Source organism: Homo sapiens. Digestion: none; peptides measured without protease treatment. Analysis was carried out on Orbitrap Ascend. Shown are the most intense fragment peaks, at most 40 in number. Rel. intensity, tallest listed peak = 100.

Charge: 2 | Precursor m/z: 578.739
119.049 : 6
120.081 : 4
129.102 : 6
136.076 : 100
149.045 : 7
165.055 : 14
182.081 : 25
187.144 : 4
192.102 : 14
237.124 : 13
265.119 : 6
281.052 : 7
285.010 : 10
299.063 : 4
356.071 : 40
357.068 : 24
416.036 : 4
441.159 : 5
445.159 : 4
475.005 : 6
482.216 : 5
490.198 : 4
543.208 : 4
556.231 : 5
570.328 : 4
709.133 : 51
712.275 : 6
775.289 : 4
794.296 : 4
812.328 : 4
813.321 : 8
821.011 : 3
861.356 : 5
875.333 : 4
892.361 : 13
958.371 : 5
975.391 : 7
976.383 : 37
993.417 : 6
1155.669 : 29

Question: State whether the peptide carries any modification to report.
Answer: None.

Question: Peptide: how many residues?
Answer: Peptide length = 9 residues.

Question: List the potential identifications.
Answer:
1. YTTGHWDNY - 0.99

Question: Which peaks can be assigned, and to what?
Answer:
y1: 182.08
y7: 892.36
y8: 993.42
b2: 265.12
b7: 861.36
b8: 975.39
y7-NH3: 875.33
y8-NH3: 976.38
b8-NH3: 958.37
a2: 237.12
int TGHW: 482.22
immonium Y: 136.08

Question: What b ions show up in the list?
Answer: b2, b7 and b8.